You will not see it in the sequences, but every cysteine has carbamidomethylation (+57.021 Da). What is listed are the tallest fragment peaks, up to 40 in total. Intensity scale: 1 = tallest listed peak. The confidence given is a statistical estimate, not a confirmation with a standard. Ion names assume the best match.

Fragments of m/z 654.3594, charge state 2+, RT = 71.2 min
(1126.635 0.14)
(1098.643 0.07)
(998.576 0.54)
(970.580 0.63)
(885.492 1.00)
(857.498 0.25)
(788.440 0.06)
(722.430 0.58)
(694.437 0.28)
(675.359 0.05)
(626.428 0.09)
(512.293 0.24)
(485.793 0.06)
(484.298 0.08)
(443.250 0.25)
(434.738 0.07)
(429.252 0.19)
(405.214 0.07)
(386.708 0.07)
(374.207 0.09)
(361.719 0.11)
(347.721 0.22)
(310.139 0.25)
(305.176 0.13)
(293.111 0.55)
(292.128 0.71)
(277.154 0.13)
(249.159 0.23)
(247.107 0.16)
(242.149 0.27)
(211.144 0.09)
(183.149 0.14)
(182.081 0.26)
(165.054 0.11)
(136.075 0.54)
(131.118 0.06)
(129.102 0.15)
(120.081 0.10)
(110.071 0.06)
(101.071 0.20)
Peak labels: 182.081 -> y1, 310.139 -> y2, 512.293 -> b4, 305.176 -> b5++, 722.430 -> b6, 361.719 -> b6++, 885.492 -> b7, 443.250 -> b7++, 998.576 -> b8, 1126.635 -> b9, 292.128 -> y2-H2O, 293.111 -> y2-NH3, 405.214 -> y3-H2O, 434.738 -> b7-NH3++, 484.298 -> a4, 694.437 -> a6, 857.498 -> a7, 970.580 -> a8, 1098.643 -> a9, 183.149 -> int PI-CO, 211.144 -> int PI, 242.149 -> int IQ, 249.159 -> int IY-CO, 277.154 -> int IY, 374.207 -> int PIY, 101.071 -> Q immonium, 136.075 -> Y immonium
Peptide matches:
* LRNQPIYIQY (99%)
Calculated mass: 1306.7034 Da
Source protein: Polypyrimidine tract-binding protein 2 (PTBP2, Q9UKA9)
Position in protein: 121-130
Precursor neutral mass: 1306.704 Da
Order taken from the database: L1-Q4

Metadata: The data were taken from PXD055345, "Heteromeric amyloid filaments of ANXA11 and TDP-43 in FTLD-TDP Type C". Taxon: Homo sapiens. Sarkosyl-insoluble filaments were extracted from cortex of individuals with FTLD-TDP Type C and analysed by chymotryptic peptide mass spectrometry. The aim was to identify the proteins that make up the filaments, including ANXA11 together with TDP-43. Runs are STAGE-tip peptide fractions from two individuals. Conditions of this sample: material: prefrontal cortex, sarkosyl-insoluble filament extract; clinical group: FTLD-TDP type C; extract: sarkosyl-insoluble, chymotrypsin digest; fraction: 1. Digested with chymotrypsin. Mass spectrometer: Q Exactive Plus. Fragmentation method: HCD.